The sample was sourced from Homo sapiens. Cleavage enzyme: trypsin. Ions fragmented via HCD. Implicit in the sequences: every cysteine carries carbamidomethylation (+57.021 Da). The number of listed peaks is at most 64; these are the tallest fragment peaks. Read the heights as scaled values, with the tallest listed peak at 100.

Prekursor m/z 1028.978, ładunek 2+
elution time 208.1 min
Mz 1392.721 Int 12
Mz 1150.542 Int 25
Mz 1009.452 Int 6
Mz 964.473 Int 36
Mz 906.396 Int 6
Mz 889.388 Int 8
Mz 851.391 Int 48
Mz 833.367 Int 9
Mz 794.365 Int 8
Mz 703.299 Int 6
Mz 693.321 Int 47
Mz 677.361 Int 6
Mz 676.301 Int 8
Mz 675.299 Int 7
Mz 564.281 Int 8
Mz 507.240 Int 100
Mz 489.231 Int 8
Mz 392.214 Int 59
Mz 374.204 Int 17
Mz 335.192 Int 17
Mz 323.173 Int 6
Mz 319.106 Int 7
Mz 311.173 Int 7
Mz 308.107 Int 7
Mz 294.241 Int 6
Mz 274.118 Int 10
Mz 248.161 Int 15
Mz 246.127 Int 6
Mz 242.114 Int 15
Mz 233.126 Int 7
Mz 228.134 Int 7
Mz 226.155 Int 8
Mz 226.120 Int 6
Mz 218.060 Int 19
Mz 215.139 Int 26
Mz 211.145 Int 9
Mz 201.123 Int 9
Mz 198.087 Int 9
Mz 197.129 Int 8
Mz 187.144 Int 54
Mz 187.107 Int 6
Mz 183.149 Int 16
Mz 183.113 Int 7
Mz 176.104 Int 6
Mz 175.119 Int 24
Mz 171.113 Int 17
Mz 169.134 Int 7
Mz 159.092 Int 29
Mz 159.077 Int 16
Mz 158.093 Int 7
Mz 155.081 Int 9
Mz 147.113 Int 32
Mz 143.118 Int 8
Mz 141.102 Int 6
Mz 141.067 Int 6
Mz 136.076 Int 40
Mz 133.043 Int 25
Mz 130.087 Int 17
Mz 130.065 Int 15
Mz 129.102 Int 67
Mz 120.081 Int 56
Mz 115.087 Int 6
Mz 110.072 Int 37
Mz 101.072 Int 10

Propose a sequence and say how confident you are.
1) LGTGCFGDVWLGTWN[+0.9840]GSTK, probability 99%

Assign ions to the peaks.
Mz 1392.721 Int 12 [none]
Mz 1150.542 Int 25 [y10]
Mz 1009.452 Int 6 [none]
Mz 964.473 Int 36 [y9]
Mz 906.396 Int 6 [none]
Mz 889.388 Int 8 [b9-H2O]
Mz 851.391 Int 48 [y8]
Mz 833.367 Int 9 [none]
Mz 794.365 Int 8 [y7]
Mz 703.299 Int 6 [none]
Mz 693.321 Int 47 [y6]
Mz 677.361 Int 6 [none]
Mz 676.301 Int 8 [none]
Mz 675.299 Int 7 [none]
Mz 564.281 Int 8 [none]
Mz 507.240 Int 100 [y5]
Mz 489.231 Int 8 [y5-H2O]
Mz 392.214 Int 59 [y4]
Mz 374.204 Int 17 [y4-H2O]
Mz 335.192 Int 17 [y3]
Mz 323.173 Int 6 [none]
Mz 319.106 Int 7 [int(TGC)]
Mz 311.173 Int 7 [b4-H2O]
Mz 308.107 Int 7 [int(CF)]
Mz 294.241 Int 6 [none]
Mz 274.118 Int 10 [none]
Mz 248.161 Int 15 [y2]
Mz 246.127 Int 6 [none]
Mz 242.114 Int 15 [none]
Mz 233.126 Int 7 [none]
Mz 228.134 Int 7 [none]
Mz 226.155 Int 8 [none]
Mz 226.120 Int 6 [none]
Mz 218.060 Int 19 [int(GC)]
Mz 215.139 Int 26 [none]
Mz 211.145 Int 9 [none]
Mz 201.123 Int 9 [none]
Mz 198.087 Int 9 [none]
Mz 197.129 Int 8 [none]
Mz 187.144 Int 54 [none]
Mz 187.107 Int 6 [none]
Mz 183.149 Int 16 [none]
Mz 183.113 Int 7 [none]
Mz 176.104 Int 6 [none]
Mz 175.119 Int 24 [none]
Mz 171.113 Int 17 [b2]
Mz 169.134 Int 7 [none]
Mz 159.092 Int 29 [Imm-W]
Mz 159.077 Int 16 [int(GT)]
Mz 158.093 Int 7 [none]
Mz 155.081 Int 9 [none]
Mz 147.113 Int 32 [y1]
Mz 143.118 Int 8 [a2]
Mz 141.102 Int 6 [none]
Mz 141.067 Int 6 [int(GT-H2O)]
Mz 136.076 Int 40 [none]
Mz 133.043 Int 25 [Imm-C(cam)]
Mz 130.087 Int 17 [y1-NH3]
Mz 130.065 Int 15 [none]
Mz 129.102 Int 67 [y1-H2O]
Mz 120.081 Int 56 [Imm-F]
Mz 115.087 Int 6 [none]
Mz 110.072 Int 37 [none]
Mz 101.072 Int 10 [none]

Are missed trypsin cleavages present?
The peptide contains none.

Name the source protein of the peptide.
Tyrosine-protein kinase Fgr (FGR, P09769), residues 269 to 287.

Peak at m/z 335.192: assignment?
m/z 335.192 = y3; the last 3 residues (STK), charge 1+.